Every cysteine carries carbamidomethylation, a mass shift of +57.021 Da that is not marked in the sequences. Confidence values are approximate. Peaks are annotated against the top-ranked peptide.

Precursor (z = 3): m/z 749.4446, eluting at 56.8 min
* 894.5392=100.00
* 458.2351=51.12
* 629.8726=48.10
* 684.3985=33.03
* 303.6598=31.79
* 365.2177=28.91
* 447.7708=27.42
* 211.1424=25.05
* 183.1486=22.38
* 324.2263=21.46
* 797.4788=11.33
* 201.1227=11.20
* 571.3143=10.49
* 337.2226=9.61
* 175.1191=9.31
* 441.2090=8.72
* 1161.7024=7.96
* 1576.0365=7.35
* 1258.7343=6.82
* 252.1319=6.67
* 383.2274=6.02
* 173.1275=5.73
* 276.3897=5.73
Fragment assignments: 175.1191 (y1 +R), 458.2351 (y4 +PGE), 571.3143 (y5 +I), 684.3985 (y6 +L), 797.4788 (y7 +L), 894.5392 (y8 +P), 447.7708 (y8++), 1161.7024 (y11 +PGI), 1258.7343 (y12 +P), 629.8726 (y12++), 201.1227 (b2 +VT), 441.2090 (y4-NH3), 383.2274 (b4-H2O), 173.1275 (a2), 183.1486 (internal IP-CO), 211.1424 (internal IP), 252.1319 (internal PPG), 324.2263 (internal IPL), 365.2177 (internal PPGI)
First choice: VTSILLTPYPPGIPLLIPGER
ID confidence: 0.90
Precursor error: +1.5 ppm | Matched intensity: 89% | Bonds covered: 9 of 20 | Measured neutral mass: 2245.312 Da

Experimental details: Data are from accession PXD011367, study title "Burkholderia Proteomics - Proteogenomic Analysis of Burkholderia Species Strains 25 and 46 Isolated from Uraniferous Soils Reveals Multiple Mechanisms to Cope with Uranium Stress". The sample is from Burkholderia sp. H5.7(2011). Recorded for this sample: strain: SRS-46; genome: SAMN08567954; material: cells; treatment: uranyl nitrate; dose: 1000 µM uranium; time: 1 day; medium: 4 M medium with 0.04% yeast extract. Cleavage enzyme: trypsin. The experiment used Q Exactive as its mass spectrometer.